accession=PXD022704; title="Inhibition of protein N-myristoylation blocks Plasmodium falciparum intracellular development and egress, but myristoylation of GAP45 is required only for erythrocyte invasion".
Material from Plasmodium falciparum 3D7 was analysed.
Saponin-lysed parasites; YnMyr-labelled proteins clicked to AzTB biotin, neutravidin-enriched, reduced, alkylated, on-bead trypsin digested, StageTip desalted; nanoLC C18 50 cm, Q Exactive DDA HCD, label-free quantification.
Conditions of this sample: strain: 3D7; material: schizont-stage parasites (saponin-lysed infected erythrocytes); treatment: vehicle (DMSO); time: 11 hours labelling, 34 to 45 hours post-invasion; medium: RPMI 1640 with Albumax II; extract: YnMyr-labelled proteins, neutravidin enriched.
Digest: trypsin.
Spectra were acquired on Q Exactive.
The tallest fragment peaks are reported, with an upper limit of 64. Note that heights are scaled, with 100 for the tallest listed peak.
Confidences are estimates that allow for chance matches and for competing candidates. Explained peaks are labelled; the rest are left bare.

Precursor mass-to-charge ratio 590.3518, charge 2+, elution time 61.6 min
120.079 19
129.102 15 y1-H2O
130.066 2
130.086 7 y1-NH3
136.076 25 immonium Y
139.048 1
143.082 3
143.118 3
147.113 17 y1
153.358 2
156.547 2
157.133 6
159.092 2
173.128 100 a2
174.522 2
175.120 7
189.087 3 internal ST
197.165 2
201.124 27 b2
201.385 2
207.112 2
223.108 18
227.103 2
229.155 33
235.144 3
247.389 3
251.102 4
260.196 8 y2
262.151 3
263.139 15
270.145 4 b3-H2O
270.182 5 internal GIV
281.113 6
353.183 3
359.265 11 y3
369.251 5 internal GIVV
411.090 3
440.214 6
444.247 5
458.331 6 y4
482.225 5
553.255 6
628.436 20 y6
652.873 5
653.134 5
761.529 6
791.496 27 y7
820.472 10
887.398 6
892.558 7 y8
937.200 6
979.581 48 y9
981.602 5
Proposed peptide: SLSTYGIVVLK (confidence 99%)
Elemental formula: C55H94N12O16; Error: -1.7 ppm; Explained intensity: 62%; Bond coverage: 8 of 10; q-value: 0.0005; Protein match: Phytanoyl-CoA dioxygenase (PF3D7_0503900, Q8I462); Residues: 389-399; Residues the ladder does not order: S1-L2, G6-I7